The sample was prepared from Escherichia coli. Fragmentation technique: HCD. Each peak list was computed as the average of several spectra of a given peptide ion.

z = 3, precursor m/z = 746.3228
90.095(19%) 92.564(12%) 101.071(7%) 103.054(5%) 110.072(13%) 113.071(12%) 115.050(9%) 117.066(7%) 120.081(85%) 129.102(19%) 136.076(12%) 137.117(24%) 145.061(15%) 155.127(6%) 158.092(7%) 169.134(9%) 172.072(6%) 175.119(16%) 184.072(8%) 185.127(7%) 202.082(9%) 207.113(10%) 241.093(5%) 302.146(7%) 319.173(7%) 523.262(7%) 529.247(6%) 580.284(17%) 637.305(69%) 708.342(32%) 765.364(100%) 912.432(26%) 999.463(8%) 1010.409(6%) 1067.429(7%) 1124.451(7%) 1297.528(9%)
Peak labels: 175.119 y1, 319.173 y3, 523.262 y5, 580.284 y6, 637.305 y7, 708.342 y8, 765.364 y9, 912.432 y10, 999.463 y11, 145.061 b2, 202.082 b3, 529.247 b7, 1010.409 b12, 1067.429 b13, 1124.451 b14, 158.092 y1-NH3, 302.146 y3-NH3, 184.072 b3-H2O, 241.093 b4-H2O, 117.066 a2, 115.050 GG internal, 172.072 GGG internal, 120.081 Imm-F
Peptide call: SGGGGGRFSSCGGGGGSFGAGGGFGSR
Match confidence: firm
Lower-ranked matches: nothing close
PTMs: none
Chemical formula: C90H133N33O33S
Matched intensity: 74%
Backbone bonds with an ion: 15 of 26